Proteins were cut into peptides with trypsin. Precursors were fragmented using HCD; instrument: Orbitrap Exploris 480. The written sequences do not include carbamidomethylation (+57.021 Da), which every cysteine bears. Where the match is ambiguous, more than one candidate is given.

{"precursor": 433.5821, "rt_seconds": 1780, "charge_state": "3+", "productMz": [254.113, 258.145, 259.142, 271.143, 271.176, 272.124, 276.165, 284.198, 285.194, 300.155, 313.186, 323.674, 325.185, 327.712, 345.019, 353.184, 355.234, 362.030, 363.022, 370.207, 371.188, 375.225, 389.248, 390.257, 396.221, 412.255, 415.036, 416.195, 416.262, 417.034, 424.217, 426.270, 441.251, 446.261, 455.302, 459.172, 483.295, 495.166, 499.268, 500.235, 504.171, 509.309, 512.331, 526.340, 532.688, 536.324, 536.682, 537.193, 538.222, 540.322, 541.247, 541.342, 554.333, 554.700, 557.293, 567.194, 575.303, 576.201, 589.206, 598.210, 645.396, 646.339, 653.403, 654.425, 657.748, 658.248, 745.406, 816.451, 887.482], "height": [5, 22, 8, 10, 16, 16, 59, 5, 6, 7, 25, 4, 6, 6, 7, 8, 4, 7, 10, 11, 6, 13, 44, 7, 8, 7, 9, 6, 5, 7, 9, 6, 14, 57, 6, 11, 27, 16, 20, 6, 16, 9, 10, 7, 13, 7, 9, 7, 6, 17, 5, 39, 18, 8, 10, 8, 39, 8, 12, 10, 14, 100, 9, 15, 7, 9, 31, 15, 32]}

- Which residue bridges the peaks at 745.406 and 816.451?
  Observed difference: 71.045. Matching residue: alanine (A). Residue mass: 71.037.

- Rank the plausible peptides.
  1) GIIQAAVAEAVEK [secure]

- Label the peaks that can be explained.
  int. AEA-H2O at 254.11, y2-H2O at 258.15, int. QAA at 271.14, int. AEA at 272.12, b3 at 284.20, int. VAE at 300.16, int. IQA at 313.19, y6(2+) at 323.67, int. IIQ at 355.23, int. QAAV at 370.21, y3 at 375.23, b4 at 412.26, int. IIQA at 426.27, y4 at 446.26, a5 at 455.30, b5 at 483.30, y10-H2O(2+) at 499.27, b6-H2O at 536.32, b6 at 554.33, y5-H2O at 557.29, y5 at 575.30, y6 at 646.34, b7 at 653.40, y7 at 745.41, y8 at 816.45, y9 at 887.48

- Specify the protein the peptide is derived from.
  PspA (MXAN_1890, Q1DB38), residues 7 to 19.

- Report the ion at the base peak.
  The ion y6 gives the peak at m/z 646.339; it corresponds to the last 6 residues (AEAVEK), charge 1+.

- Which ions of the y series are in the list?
  y3, y4, y5, y6, y7, y8 and y9.

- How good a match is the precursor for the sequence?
  Theory gives m/z 433.5820; the error is then +0.2 ppm.